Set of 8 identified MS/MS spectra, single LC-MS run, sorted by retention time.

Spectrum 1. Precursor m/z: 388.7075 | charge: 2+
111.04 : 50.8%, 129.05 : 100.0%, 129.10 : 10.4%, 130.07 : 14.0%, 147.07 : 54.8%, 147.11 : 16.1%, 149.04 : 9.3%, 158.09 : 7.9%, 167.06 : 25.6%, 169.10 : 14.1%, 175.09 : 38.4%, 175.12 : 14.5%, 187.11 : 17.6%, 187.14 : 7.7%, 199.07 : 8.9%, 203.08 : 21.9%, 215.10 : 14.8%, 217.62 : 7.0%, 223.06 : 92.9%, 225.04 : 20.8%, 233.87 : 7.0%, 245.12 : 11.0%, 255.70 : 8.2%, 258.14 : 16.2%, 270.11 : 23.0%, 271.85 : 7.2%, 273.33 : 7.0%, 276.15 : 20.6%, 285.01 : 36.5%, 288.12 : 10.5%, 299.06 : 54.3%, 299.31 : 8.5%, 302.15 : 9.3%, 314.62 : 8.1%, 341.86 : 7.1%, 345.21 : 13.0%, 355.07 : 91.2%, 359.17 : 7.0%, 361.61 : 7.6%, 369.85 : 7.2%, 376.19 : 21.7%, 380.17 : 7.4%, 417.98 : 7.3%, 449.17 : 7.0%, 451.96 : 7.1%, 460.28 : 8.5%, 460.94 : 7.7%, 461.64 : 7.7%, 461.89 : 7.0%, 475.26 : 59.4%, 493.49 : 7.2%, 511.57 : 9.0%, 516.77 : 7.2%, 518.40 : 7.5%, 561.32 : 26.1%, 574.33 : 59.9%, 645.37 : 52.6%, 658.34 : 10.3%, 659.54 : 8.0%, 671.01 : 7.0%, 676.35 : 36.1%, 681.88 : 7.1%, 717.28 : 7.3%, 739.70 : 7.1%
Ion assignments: 175.12: y1 +R, 376.19: y3 +NS, 475.26: y4 +V, 574.33: y5 +V, 645.37: y6 +A, 203.08: b2 +MA, 302.15: b3 +V, 158.09: y1-NH3, 245.12: y2-NH3, 359.17: y3-NH3, 175.09: a2
Ranking: {"MAVVNSR": 0.99}
Bond coverage: 5 of 6; Measured neutral mass: 775.400 Da

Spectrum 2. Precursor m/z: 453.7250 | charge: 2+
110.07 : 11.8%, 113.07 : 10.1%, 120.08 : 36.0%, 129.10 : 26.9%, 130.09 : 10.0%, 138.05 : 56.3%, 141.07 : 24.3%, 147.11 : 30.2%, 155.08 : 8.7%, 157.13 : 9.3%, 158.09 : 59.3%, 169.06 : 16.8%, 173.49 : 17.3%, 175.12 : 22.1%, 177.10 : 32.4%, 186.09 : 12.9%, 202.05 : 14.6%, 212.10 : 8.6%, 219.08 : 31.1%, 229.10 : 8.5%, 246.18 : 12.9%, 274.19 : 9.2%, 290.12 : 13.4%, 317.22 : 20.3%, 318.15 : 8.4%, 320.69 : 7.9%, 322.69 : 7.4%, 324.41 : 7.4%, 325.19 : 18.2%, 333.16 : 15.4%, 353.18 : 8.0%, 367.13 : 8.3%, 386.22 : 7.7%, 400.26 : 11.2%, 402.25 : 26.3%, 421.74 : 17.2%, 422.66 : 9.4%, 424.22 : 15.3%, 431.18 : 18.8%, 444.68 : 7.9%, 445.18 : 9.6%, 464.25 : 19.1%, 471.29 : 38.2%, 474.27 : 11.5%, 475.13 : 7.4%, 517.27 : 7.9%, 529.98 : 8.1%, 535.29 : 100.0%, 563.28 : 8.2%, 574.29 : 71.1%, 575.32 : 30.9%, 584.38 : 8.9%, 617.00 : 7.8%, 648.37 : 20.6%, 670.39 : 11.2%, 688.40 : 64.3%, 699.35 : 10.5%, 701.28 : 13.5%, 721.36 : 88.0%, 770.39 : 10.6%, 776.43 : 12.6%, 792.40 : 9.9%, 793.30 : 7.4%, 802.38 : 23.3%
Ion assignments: 175.12: y1 +R, 274.19: y2 +V, 402.25: y3 +Q, 517.27: y4 +D, 574.29: y5 +G, 721.36: y6 +F, 792.40: y7 +A, 186.09: b2 +NA, 333.16: b3 +F, 169.06: b2-NH3, 158.09: a2, 120.08: immonium F
Ranking: {"NAFGDQVR": 0.99}
Bond coverage: 7 of 7; Measured neutral mass: 905.435 Da

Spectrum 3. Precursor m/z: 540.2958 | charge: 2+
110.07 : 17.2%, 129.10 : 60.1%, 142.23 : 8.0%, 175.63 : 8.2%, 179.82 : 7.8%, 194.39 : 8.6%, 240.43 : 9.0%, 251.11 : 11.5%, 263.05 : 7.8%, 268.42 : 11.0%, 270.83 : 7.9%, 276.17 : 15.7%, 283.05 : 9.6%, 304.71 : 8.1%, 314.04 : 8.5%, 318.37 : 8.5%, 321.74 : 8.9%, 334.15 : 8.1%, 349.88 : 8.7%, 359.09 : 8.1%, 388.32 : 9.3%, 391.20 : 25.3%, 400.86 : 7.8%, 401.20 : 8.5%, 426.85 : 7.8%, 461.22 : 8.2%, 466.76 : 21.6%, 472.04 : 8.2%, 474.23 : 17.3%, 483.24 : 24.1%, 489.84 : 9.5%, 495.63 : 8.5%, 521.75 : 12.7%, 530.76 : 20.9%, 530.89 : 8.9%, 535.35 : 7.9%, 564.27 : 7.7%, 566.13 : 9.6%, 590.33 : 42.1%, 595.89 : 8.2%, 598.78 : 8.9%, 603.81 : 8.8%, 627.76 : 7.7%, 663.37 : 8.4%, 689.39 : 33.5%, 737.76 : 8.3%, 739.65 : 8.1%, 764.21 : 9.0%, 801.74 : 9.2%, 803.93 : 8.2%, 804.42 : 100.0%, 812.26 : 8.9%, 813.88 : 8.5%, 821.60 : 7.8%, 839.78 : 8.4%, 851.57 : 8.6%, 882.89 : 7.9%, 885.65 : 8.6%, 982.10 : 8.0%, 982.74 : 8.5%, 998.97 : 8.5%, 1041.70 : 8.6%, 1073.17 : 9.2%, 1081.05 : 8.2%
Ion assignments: 590.33: y5, 689.39: y6 +V, 804.42: y7 +D, 466.76: y8²⁺ +K, 276.17: b2 +FK, 391.20: b3 +D
Ranking: {"FKDVTINSR": 0.99}
Bond coverage: 4 of 8; Measured neutral mass: 1078.577 Da

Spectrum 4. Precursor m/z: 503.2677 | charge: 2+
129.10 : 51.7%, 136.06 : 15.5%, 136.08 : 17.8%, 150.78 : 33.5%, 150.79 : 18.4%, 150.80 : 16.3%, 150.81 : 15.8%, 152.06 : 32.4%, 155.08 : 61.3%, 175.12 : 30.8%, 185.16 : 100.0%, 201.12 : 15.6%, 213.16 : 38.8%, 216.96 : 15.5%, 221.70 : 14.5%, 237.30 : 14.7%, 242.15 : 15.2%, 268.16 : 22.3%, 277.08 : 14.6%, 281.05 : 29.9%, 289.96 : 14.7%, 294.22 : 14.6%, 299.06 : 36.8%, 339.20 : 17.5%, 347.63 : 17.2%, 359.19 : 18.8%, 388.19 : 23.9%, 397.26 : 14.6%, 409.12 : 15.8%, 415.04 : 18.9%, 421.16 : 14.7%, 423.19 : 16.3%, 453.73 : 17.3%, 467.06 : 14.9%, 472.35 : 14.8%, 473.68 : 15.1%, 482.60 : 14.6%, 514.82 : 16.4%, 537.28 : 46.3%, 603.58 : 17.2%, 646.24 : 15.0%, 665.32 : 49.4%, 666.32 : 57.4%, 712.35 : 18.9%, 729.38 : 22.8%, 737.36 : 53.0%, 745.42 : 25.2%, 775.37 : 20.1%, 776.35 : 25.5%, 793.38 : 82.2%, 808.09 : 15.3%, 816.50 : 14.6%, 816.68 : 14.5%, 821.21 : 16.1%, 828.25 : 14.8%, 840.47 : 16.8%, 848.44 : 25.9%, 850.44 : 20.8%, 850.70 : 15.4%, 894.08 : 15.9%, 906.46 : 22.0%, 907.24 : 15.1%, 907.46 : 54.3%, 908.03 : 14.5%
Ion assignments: 423.19: y3 +M[+15.9949]EK, 665.32: y5 +LE, 793.38: y6 +Q, 906.46: y7 +L, 453.73: y7²⁺, 213.16: b2 +VL, 129.10: y1-H2O, 359.19: y3-CH4SO, 729.38: y6-CH4SO, 775.37: y6-H2O, 776.35: y6-NH3, 388.19: y6-H2O²⁺, 185.16: a2
Ranking: {"VLQLEM[+15.9949]EK": 0.99}
Bond coverage: 4 of 7; Measured neutral mass: 1004.521 Da

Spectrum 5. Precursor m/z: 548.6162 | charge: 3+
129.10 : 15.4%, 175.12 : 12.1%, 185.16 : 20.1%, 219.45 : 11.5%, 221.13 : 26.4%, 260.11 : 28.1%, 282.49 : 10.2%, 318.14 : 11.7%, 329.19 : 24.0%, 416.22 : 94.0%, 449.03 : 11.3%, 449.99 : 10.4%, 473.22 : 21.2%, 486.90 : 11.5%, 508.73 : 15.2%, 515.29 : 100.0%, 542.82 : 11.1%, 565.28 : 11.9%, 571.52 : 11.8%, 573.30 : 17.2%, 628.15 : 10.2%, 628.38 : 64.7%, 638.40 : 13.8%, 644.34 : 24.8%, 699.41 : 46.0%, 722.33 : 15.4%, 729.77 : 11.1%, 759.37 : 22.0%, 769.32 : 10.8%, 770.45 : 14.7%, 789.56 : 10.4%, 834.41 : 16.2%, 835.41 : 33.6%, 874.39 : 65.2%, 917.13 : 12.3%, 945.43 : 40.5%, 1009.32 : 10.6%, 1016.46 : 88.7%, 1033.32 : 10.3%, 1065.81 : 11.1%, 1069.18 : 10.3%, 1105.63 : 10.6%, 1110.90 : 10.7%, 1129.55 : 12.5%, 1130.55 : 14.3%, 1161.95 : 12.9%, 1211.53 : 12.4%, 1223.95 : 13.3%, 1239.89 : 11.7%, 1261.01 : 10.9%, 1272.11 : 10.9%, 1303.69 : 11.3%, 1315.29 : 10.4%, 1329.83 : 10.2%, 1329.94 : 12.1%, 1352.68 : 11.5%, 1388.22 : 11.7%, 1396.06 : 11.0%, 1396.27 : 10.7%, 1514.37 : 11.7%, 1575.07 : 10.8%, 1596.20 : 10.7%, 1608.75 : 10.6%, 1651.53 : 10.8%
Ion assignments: 175.12: y1 +R, 329.19: y3 +GP, 416.22: y4 +S, 515.29: y5 +V, 628.38: y6 +L, 699.41: y7 +A, 770.45: y8 +A, 573.30: b5, 644.34: b6 +A, 759.37: b7 +D, 874.39: b8 +D, 945.43: b9 +A, 473.22: b9²⁺, 1016.46: b10 +A, 508.73: b10²⁺, 1129.55: b11 +L, 565.28: b11²⁺, 1130.55: b11+i
Ranking: {"RSEVTADDAALVSGPR": 0.99}
Bond coverage: 10 of 15; Measured neutral mass: 1642.827 Da

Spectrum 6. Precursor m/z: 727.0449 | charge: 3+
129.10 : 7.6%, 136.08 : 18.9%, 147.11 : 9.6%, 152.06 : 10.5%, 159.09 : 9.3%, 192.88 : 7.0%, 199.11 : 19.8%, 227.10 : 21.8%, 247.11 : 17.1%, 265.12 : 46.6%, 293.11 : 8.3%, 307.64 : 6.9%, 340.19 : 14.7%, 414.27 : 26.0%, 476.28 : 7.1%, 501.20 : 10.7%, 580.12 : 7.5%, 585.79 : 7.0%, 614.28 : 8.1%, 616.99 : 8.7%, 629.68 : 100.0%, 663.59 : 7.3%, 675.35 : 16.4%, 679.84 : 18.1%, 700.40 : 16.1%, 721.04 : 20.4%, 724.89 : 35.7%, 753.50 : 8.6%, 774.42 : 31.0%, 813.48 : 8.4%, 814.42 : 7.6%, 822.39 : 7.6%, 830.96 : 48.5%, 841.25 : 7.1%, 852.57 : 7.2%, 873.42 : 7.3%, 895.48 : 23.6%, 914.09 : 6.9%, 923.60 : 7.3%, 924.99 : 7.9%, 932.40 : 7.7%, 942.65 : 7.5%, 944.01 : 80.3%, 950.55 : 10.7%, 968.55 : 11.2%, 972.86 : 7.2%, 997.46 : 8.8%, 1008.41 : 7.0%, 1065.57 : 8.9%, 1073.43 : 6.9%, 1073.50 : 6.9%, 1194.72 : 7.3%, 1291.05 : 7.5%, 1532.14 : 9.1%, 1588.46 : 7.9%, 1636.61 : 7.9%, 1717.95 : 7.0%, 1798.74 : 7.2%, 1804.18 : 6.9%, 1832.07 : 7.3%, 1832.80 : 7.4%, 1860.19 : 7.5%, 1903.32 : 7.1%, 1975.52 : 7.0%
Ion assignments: 147.11: y1 +K, 414.27: y4 +PGI, 700.40: y7 +ASQ, 813.48: y8 +I, 950.55: y9 +H, 1065.57: y10 +D, 675.35: y12²⁺ +FH, 724.89: y13²⁺ +V, 774.42: y14²⁺ +V, 830.96: y15²⁺ +L, 895.48: y16²⁺ +E, 944.01: y17²⁺ +P, 629.68: y17³⁺, 293.11: b2 +EY, 129.10: y1-H2O, 501.20: b4-H2O, 614.28: b5-H2O, 265.12: a2, 721.04: prec-H2O³⁺, 199.11: int(PE-CO), 227.10: int(PE), 340.19: int(PEL), 136.08: immonium Y
Ranking: {"EYPELVVFHDHIASQPGIK": 0.99}
Bond coverage: 12 of 18; Measured neutral mass: 2178.113 Da

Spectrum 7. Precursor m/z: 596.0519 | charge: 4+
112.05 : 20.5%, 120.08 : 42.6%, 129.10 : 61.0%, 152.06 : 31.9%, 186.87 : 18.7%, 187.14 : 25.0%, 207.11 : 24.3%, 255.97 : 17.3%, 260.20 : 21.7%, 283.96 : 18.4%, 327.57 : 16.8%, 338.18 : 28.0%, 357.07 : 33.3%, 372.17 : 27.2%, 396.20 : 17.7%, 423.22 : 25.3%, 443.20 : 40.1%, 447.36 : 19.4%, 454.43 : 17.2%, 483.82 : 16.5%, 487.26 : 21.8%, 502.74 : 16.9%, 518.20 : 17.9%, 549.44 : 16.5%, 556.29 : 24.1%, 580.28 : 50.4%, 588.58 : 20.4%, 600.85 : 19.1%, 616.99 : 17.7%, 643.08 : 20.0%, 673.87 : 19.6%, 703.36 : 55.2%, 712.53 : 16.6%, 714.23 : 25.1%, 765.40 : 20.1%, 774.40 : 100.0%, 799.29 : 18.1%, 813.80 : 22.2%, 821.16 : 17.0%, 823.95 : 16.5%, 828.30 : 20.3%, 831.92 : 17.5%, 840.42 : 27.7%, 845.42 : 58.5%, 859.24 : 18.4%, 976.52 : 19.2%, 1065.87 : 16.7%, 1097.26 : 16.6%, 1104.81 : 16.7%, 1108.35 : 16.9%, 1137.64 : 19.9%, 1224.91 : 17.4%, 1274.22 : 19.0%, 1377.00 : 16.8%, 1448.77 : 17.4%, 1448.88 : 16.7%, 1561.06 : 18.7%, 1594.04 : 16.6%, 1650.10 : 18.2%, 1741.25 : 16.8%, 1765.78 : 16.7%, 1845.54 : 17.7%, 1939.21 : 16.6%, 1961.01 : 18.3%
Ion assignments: 260.20: y2 +LK, 845.42: y7, 423.22: y7²⁺, 487.26: y8²⁺ +K, 673.87: y11²⁺ +M[+15.9949]LI, 774.40: y13²⁺ +SN, 372.17: b3 +AYH, 443.20: b4 +A, 556.29: b5 +L, 703.36: b6 +F, 129.10: y1-H2O, 765.40: y13-H2O²⁺, 207.11: a2, 120.08: immonium F
Ranking: {"AYHALFMSNM[+15.9949]LIKPTEEELK": 0.90}
Bond coverage: 9 of 19; Measured neutral mass: 2380.178 Da

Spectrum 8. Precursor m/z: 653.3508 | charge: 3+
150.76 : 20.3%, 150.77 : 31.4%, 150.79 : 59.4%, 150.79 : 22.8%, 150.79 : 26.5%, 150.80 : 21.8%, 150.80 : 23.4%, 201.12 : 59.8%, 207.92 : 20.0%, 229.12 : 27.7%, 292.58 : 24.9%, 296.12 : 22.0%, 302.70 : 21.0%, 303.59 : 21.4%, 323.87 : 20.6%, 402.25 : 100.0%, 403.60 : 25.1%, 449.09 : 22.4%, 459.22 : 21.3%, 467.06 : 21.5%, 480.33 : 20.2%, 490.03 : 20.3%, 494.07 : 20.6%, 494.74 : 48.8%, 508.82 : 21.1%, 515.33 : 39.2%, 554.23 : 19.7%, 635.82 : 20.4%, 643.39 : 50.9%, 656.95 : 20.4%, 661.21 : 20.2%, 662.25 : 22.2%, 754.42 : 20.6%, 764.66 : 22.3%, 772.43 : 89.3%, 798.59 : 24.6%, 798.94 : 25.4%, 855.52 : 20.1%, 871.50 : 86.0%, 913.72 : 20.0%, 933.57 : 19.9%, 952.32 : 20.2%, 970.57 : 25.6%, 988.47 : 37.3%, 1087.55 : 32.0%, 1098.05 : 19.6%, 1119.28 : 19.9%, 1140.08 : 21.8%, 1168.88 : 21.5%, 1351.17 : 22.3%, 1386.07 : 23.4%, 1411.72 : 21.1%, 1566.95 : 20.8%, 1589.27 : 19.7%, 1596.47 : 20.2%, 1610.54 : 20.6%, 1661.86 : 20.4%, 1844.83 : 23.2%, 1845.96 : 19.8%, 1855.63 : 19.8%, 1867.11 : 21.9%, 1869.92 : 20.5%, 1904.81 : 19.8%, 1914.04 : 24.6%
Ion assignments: 402.25: y4, 515.33: y5 +L, 643.39: y6 +Q, 772.43: y7 +E, 871.50: y8 +V, 970.57: y9 +V, 229.12: b2 +DL, 459.22: b8²⁺, 988.47: b9 +A, 494.74: b9²⁺, 1087.55: b10 +V, 754.42: y7-H2O, 201.12: a2
Ranking: {"DLGM[+15.9949]KVEQAVVEQLGVAR": 0.90}
Bond coverage: 8 of 17; Measured neutral mass: 1957.031 Da

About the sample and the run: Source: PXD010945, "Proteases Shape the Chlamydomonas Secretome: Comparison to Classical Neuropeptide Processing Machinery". The sample was sourced from Chlamydomonas reinhardtii. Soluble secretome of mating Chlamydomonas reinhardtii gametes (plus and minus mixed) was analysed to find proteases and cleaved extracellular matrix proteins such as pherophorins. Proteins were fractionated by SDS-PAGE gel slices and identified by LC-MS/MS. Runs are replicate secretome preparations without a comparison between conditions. Recorded for this sample: material: soluble secretome of mating gametes; extract: SDS-PAGE gel slice, tryptic digest. Proteolysis was carried out with trypsin. What were the spectra measured on? Orbitrap Fusion.